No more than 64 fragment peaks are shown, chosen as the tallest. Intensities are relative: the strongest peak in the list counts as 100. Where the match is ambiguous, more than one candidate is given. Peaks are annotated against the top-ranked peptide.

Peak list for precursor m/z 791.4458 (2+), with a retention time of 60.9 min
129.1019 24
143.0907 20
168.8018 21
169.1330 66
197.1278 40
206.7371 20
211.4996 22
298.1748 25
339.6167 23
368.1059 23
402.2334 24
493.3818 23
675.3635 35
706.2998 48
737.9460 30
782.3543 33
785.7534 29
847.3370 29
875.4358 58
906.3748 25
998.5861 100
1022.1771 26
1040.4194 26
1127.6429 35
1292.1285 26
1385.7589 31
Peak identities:
129.10	y1-18
169.13	a2
197.13	b2
298.17	b3
402.23	y4
675.36	y7
998.59	y10
1385.76	y14
Putative peptide: PVTASQPILSSVGPTK - 90%
Modifications: none
Chemical formula: C70H120N18O23
Share of listed intensity explained: 40%
Backbone bonds with an ion: 5 of 15
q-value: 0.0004
Source protein: E3 ubiquitin-protein ligase (HECTD1, A0A671UDV7)
Location: 737-752
Taxon: Sparus aurata
Observed mass: 1580.877 Da
Order taken from the database: P1-V2, A4-Q6, P7-L9, S10-V12, G13-K16

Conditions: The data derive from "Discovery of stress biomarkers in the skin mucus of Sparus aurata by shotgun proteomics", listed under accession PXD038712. The analysed material came from Sparus aurata. Sample conditions: material: skin mucus; treatment: hypoxia. Proteins were subjected to digestion with trypsin. Instrument for these spectra: Q Exactive.